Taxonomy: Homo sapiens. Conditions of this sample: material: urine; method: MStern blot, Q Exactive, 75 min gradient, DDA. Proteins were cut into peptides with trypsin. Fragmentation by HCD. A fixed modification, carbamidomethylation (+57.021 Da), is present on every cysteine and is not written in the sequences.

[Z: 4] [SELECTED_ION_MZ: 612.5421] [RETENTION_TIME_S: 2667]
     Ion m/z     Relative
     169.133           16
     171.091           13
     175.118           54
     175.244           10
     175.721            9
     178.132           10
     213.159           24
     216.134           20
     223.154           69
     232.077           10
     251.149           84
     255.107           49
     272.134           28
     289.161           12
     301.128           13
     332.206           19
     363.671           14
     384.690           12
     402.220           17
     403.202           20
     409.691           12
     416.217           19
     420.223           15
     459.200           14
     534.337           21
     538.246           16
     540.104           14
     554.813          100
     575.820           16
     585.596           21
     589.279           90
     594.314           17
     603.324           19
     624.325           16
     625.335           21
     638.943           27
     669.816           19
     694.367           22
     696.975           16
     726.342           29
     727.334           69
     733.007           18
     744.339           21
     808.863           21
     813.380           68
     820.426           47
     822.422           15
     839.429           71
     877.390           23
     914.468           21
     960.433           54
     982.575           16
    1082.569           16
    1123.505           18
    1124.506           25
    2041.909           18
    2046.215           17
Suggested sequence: HLVLACHYDSKYFSHWNNR (very high)
Monoisotopic mass: 2446.1389 Da; Precursor error: +0.2 ppm; Intensity explained: 55%; Cleavages seen: 14 of 18; Protein: Glutaminyl-peptide cyclotransferase (QPCT, Q16769); Protein positions: 134-152; Residues whose order the peaks leave open: H1-L2, V3-A5, S10-K11
Fragment annotation: y1 at 175.118; int. LV at 213.159; int. SK at 216.134; a2 at 223.154; b2 at 251.149; y2-NH3 at 272.134; y2 at 289.161; int. HY at 301.128; b3-H2O at 332.206; y5 2+ at 363.671; y3 at 403.202; b7 2+ at 416.217; b5 at 534.337; y4 at 589.279; y10 2+ at 669.816; b6 at 694.367; y5 at 726.342; y11 2+ at 727.334; y17 3+ at 733.007; y12 2+ at 808.863; y6 at 813.380; y13 2+ at 877.390; y7 at 960.433; y8 at 1123.505; y8 isotope at 1124.506